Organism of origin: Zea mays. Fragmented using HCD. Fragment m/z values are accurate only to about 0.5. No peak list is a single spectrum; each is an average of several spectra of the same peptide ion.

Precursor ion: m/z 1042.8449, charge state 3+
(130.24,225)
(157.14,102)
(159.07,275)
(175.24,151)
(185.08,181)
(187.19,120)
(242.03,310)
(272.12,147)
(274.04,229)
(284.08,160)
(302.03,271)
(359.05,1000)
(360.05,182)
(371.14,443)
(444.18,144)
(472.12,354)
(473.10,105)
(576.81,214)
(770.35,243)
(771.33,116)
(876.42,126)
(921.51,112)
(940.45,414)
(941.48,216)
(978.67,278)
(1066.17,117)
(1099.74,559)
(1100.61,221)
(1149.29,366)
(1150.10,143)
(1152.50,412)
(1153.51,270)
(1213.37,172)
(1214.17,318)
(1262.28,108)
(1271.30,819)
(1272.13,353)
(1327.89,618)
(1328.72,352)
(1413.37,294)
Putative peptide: DWGLIDEVIEN(+0.98)RPASFMPDGIGGGLDVPR - secure, 99%
Formula: C138H212N36O45S
Theoretical neutral mass: 3125.5128 Da
Explained intensity: 74%
Bond coverage: 14 of 28
Peak labels:
(130.24,225) none
(157.14,102) none
(159.07,275) immonium W
(175.24,151) y1+
(185.08,181) none
(187.19,120) none
(242.03,310) none
(272.12,147) y2+
(274.04,229) a2+
(284.08,160) none
(302.03,271) b2+
(359.05,1000) b3+
(360.05,182) b3+ 13C
(371.14,443) y3+
(444.18,144) a4+
(472.12,354) b4+
(473.10,105) b4+ 13C
(576.81,214) y12++
(770.35,243) y8+
(771.33,116) y8+ 13C
(876.42,126) none
(921.51,112) y18++
(940.45,414) y10+
(941.48,216) y10+ 13C
(978.67,278) none
(1066.17,117) none
(1099.74,559) y21++
(1100.61,221) none
(1149.29,366) y22++
(1150.10,143) none
(1152.50,412) y12+
(1153.51,270) y12+ 13C
(1213.37,172) none
(1214.17,318) y23++
(1262.28,108) none
(1271.30,819) y24++
(1272.13,353) none
(1327.89,618) y25++
(1328.72,352) none
(1413.37,294) y27++